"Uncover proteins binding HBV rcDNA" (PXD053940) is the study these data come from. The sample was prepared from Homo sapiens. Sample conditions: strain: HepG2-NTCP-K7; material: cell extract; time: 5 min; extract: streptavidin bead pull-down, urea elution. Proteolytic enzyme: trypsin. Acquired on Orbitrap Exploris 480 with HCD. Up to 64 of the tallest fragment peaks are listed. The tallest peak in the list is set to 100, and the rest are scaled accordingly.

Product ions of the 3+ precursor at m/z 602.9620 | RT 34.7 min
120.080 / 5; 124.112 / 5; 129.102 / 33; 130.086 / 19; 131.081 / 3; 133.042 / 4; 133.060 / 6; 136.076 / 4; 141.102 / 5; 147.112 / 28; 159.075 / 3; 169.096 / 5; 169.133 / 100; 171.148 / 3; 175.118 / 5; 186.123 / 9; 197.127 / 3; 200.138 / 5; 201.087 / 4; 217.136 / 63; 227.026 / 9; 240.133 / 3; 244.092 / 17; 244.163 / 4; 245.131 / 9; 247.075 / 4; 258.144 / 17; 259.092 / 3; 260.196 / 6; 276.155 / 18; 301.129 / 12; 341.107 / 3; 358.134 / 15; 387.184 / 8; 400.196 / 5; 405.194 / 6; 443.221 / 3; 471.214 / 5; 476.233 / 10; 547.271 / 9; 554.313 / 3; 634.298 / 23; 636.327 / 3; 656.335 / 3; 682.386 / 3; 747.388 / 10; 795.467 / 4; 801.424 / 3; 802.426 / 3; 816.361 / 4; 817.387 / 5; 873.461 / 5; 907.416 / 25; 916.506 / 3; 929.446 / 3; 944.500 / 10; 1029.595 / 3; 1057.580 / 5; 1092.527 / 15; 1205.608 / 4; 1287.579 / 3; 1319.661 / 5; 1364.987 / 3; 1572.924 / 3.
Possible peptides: {"LMDQNLK[+57.0215]C[+57.0215]LSAAEEK": "very likely, 90%"}
Molecular formula: C74H127N21O27S2; Precursor mass error: -0.6 ppm; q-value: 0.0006; Observed mass: 1805.864 Da; Order not shown by the fragments: L1-M2, D3-Q4
Ion assignments:
120.080 / 5 ?; 124.112 / 5 ?; 129.102 / 33 y1-H2O; 130.086 / 19 y1-NH3; 131.081 / 3 SA-CO internal; 133.042 / 4 imm C(cam); 133.060 / 6 ?; 136.076 / 4 ?; 141.102 / 5 ?; 147.112 / 28 y1; 159.075 / 3 SA internal; 169.096 / 5 ?; 169.133 / 100 ?; 171.148 / 3 ?; 175.118 / 5 ?; 186.123 / 9 ?; 197.127 / 3 ?; 200.138 / 5 ?; 201.087 / 4 AE internal; 217.136 / 63 a2; 227.026 / 9 ?; 240.133 / 3 ?; 244.092 / 17 DQ internal; 244.163 / 4 ?; 245.131 / 9 b2; 247.075 / 4 MD internal; 258.144 / 17 y2-H2O; 259.092 / 3 EE internal; 260.196 / 6 ?; 276.155 / 18 y2; 301.129 / 12 ?; 341.107 / 3 ?; 358.134 / 15 DQN internal; 387.184 / 8 y3-H2O; 400.196 / 5 ?; 405.194 / 6 y3; 443.221 / 3 ?; 471.214 / 5 DQNL internal; 476.233 / 10 y4; 547.271 / 9 y5; 554.313 / 3 ?; 634.298 / 23 y6; 636.327 / 3 ?; 656.335 / 3 ?; 682.386 / 3 ?; 747.388 / 10 y7; 795.467 / 4 ?; 801.424 / 3 ?; 802.426 / 3 ?; 816.361 / 4 ?; 817.387 / 5 ?; 873.461 / 5 ?; 907.416 / 25 y8; 916.506 / 3 ?; 929.446 / 3 ?; 944.500 / 10 ?; 1029.595 / 3 ?; 1057.580 / 5 ?; 1092.527 / 15 y9; 1205.608 / 4 y10; 1287.579 / 3 ?; 1319.661 / 5 y11; 1364.987 / 3 ?; 1572.924 / 3 ?.